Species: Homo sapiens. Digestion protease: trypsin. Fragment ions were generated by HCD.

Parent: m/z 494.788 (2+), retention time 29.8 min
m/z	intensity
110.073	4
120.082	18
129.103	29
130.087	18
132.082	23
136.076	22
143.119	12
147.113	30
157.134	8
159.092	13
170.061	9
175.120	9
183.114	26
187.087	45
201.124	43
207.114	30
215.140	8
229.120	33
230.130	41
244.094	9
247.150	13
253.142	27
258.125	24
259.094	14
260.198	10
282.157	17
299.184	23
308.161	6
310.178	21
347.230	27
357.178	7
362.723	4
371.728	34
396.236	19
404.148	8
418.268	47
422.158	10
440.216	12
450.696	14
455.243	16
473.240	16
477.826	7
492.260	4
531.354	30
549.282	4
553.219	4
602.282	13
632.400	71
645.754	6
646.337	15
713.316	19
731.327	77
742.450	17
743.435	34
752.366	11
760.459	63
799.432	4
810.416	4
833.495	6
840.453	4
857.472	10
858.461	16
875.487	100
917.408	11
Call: LN[Deamidated]QTIASLK, almost certain, 99%
Intensity explained: 49%
Bonds covered: 8 of 8
Species: Homo sapiens
Observed mass: 987.561 Da
Matched peaks:
m/z 147.113: y1
m/z 260.198: y2
m/z 347.230: y3
m/z 418.268: y4
m/z 531.354: y5
m/z 632.400: y6
m/z 760.459: y7
m/z 875.487: y8
m/z 229.120: b2
m/z 357.178: b3
m/z 129.103: y1-H2O
m/z 130.087: y1-NH3
m/z 742.450: y7-H2O
m/z 743.435: y7-NH3
m/z 371.728: y7-H2O++
m/z 857.472: y8-H2O
m/z 858.461: y8-NH3
m/z 440.216: b4-H2O
m/z 201.124: a2
m/z 215.140: int TI
m/z 244.094: int N[Deamidated]Q